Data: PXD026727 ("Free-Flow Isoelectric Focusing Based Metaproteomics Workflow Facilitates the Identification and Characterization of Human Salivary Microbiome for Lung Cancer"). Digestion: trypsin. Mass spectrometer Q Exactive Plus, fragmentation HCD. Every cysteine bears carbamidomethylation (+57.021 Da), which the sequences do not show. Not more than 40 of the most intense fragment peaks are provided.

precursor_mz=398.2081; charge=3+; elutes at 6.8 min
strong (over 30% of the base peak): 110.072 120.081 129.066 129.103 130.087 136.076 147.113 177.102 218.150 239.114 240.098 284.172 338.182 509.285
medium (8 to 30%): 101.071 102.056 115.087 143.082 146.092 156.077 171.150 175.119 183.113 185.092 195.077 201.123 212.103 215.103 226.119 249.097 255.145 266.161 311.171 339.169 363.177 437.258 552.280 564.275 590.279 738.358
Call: QQVVDNPQHK (highly likely, 90%)
Modifications: none; Molecular formula: C50H81N17O17; Mass error: +2.4 ppm; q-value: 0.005; Neutral mass: 1191.602 Da; Residues the ladder does not order: Q1-V4, D5-N6, P7-Q8
Ions assigned:
| m/z | ion |
|---|---|
| 129.103 | y1-H2O |
| 110.072 | imm(H) |
| 147.113 | y1 |
| 509.285 | y4 |
| 338.182 | b3-H2O |
| 240.098 | b2-NH3 |
| 284.172 | y2 |
| 239.114 | b2-H2O |
| 130.087 | y1-NH3 |
| 101.071 | a1 |
| 552.280 | b5-H2O |
| 738.358 | y6 |
| 212.103 | int(NP) |
| 363.177 | int(PQH) |
| 339.169 | b3-NH3 |
| 266.161 | y2-H2O |
| 226.119 | int(PQ) |
| 215.103 | int(VD) |
| 255.145 | y4++ |